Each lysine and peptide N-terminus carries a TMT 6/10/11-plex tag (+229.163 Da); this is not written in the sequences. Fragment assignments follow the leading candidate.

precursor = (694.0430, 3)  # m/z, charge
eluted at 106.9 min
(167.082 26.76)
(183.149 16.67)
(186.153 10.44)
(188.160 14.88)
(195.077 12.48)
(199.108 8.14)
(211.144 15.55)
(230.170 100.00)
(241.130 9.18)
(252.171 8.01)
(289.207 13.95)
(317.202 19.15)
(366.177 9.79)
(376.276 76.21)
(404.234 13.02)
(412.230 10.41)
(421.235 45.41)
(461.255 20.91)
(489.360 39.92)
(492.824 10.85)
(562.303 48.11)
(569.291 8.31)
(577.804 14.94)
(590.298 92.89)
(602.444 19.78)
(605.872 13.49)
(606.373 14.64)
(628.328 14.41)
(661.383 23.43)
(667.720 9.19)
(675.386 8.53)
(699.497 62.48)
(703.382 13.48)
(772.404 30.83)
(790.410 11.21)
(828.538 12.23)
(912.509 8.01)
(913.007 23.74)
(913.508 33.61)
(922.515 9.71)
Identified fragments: 376.276 y1 +K, 489.360 y2 +I, 602.444 y3 +L, 699.497 y4 +P, 828.538 y5 +E, 492.824 y6 2+ +R, 605.872 y8 2+ +PE, 317.202 b1 +S, 404.234 b2 +S, 461.255 b3 +G, 590.298 b4 +E, 703.382 b5 +I, 772.404 b6-H3PO4, 577.804 b9-H3PO4 2+, 289.207 a1, 562.303 a4, 675.386 a5, 661.383 precursor-H3PO4 3+, 183.149 internal-PL-CO, 211.144 internal-PL, 230.170 tag ion, 606.373 y8 2+ isotope
Putative IDs:
* SSGEIS[Phospho]PEREPLIK, probability 0.99
Modifications: phosphorylation on S6
Elemental formula: C82[13C]8H153N20[15N]2O31P
Theoretical neutral mass: 2079.1019 Da
Share of listed intensity explained: 71%
Measured neutral mass: 2079.107 Da

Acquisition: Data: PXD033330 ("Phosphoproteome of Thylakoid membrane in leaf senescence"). Origin (species): Arabidopsis thaliana. Sample details: material: leaf thylakoid membrane; extract: phosphopeptides (Fe3+-NTA IMAC enrichment); fraction: 03. The enzyme used for digestion was trypsin. Acquired on Q Exactive.